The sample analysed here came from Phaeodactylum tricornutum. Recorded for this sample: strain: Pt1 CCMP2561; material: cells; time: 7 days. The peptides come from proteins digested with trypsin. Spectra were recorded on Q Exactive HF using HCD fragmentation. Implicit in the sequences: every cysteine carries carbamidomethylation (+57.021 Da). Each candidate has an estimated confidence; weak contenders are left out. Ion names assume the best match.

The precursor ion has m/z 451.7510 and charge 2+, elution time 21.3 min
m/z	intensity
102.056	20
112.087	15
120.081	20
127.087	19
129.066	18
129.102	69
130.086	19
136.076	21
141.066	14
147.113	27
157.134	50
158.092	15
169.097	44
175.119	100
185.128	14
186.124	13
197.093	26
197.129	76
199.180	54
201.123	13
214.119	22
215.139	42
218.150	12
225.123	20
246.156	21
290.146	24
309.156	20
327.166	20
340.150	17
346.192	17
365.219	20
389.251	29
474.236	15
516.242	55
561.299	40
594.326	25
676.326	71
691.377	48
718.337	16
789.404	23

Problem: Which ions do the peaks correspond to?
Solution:
Imm-R-17	112.087
y1-17	158.092
y1	175.119
a2	199.180
y3	389.251
y5	561.299
y6	676.326
y7	789.404

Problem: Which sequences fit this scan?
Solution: IIDGDTIR
Match confidence: very strong

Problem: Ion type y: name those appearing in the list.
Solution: y1, y3, y5, y6 and y7.

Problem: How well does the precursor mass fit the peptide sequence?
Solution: The m/z should be 451.7507 in theory, so the error is +0.6 ppm.

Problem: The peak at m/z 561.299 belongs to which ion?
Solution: You are looking at y5 at m/z 561.299, which corresponds to the last 5 residues (GDTIR), charge 1+.